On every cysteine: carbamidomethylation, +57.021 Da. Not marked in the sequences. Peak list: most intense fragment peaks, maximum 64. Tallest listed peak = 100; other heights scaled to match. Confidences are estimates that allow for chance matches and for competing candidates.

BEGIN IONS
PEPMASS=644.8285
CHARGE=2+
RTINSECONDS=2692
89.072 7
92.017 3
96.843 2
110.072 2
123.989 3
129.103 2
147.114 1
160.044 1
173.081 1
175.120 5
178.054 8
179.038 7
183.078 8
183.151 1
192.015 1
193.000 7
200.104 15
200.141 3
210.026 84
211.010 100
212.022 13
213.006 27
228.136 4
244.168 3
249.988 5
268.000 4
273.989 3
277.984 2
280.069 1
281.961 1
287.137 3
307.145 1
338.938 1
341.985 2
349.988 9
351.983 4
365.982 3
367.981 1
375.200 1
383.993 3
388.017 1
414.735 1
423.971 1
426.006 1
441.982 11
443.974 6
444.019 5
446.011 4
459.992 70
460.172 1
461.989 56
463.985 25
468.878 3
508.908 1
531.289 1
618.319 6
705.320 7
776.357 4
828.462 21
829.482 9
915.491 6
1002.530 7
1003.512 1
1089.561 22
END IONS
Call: AQSSSPISGVAER
Confidence in the match: confident, 99%
Formula: C52H89N17O21; Mass error: +0.4 ppm; Explained intensity: 15%; Stretches of unproven order: A1-Q2, P6-I7, G9-V10, A11-E12
Explained peaks: y11 1089.56, y8 828.46, b2 200.10, b2-NH3 183.08, y10 1002.53, y9 915.49, y6 618.32, y1 175.12, b3 287.14, y8++ 414.74, y3 375.20, y5 531.29

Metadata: Proteolysis: trypsin. The measurements were made on Q Exactive.